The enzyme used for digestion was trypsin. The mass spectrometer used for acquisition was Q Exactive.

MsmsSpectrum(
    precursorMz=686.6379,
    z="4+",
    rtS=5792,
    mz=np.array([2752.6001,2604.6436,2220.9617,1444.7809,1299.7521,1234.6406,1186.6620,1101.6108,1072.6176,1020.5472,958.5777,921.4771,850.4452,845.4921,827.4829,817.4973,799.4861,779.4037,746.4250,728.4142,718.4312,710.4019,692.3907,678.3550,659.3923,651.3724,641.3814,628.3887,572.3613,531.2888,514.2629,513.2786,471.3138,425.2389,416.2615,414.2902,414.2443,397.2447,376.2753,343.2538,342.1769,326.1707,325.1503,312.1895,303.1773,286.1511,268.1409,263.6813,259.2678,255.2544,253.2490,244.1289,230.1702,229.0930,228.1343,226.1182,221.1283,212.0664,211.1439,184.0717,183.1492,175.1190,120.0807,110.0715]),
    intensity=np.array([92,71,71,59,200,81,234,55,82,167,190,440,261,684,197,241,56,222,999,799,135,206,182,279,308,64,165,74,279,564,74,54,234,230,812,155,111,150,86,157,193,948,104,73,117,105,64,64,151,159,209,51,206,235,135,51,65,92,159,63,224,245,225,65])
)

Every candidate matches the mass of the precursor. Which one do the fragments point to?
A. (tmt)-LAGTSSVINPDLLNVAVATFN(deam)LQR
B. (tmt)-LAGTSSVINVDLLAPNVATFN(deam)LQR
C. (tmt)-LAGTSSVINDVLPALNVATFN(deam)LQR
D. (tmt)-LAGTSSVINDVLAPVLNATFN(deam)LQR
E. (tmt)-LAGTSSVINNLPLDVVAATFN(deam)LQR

(E)
Matched b and y ions: 17 for A, 16 for B, 16 for C, 16 for D and 22 for E.

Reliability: 99%
Annotated peaks: 175.1190 (y1); 303.1773 (y2); 416.2615 (y3); 531.2888 (y4); 678.3550 (y5); 779.4037 (y6); 850.4452 (y7); 921.4771 (y8); 1020.5472 (y9); 1234.6406 (y11); 1444.7809 (y13); 343.2538 (b1); 414.2902 (b2); 471.3138 (b3); 572.3613 (b4); 659.3923 (b5); 746.4250 (b6); 845.4921 (b7); 958.5777 (b8); 1072.6176 (b9); 1186.6620 (b10); 1299.7521 (b11); 286.1511 (y2-NH3); 513.2786 (y4-H2O); 514.2629 (y4-NH3); 1101.6108 (y10-H2O); 641.3814 (b5-H2O); 728.4142 (b6-H2O); 827.4829 (b7-H2O); 718.4312 (a6); 817.4973 (a7); 183.1492 (internal LP-CO); 211.1439 (internal LP); 226.1182 (internal AAT-H2O); 228.1343 (internal IN); 229.0930 (internal NN); 244.1289 (internal AAT); 326.1707 (internal PLD); 342.1769 (internal INN); 425.2389 (internal PLDV); 120.0807 (imm. F); 230.1702 (intact tag)